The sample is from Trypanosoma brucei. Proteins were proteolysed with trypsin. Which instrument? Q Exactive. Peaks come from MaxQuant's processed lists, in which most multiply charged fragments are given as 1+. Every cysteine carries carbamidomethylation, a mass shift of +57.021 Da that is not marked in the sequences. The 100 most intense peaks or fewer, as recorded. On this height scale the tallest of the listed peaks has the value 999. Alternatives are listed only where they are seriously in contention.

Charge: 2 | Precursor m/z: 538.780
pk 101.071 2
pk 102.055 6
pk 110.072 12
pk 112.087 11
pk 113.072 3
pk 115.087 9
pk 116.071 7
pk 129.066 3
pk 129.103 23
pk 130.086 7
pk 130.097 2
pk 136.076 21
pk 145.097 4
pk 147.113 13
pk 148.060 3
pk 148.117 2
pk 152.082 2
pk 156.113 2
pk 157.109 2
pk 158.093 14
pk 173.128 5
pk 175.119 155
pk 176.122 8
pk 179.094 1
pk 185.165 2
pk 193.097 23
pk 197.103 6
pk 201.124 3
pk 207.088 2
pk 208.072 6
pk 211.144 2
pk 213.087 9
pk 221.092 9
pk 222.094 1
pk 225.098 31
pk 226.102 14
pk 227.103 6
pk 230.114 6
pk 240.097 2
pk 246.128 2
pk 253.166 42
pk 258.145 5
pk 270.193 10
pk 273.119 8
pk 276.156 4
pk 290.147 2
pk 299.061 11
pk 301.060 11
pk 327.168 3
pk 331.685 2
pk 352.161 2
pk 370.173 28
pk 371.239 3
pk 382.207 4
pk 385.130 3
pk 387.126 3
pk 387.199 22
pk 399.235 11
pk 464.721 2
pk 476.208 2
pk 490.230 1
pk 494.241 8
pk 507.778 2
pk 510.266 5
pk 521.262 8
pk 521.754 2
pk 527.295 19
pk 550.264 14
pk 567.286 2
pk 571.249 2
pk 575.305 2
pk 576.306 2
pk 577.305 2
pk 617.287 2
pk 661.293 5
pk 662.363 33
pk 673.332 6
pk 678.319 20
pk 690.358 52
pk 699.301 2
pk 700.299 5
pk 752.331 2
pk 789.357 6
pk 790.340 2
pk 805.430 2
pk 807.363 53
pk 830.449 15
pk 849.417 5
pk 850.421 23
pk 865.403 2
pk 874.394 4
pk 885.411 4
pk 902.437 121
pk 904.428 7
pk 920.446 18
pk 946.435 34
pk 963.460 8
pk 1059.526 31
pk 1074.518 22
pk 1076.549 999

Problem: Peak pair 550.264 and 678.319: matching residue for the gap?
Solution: Here the gap is 128.055, a match for glutamine (Q) with its residue mass of 128.059.

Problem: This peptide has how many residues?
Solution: Its length is 8 residues.

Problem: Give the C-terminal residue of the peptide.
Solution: R = arginine.

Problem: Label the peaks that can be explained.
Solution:
101.071,Imm-Q
102.055,Imm-E
112.087,Imm-R-NH3
136.076,Imm-Y
157.109,y1-H2O
158.093,y1-NH3
175.119,y1
176.122,y1 isotope
253.166,b2-NH3
270.193,b2
273.119,y2-NH3
290.147,y2
370.173,y3-NH3
371.239,a3
382.207,b3-NH3
387.199,y3
399.235,b3
510.266,b4-NH3
527.295,b4
550.264,y4
661.293,y5-NH3
662.363,a5
673.332,b5-NH3
678.319,y5
690.358,b5
789.357,y6-H2O
790.340,y6-NH3
807.363,y6
885.411,b7-NH3
902.437,b7
946.435,y7-NH3
963.460,y7
1076.549,precursor

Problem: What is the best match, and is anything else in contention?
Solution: LREQYPDR, very strong

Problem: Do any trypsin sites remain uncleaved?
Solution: After R2; 1 in total.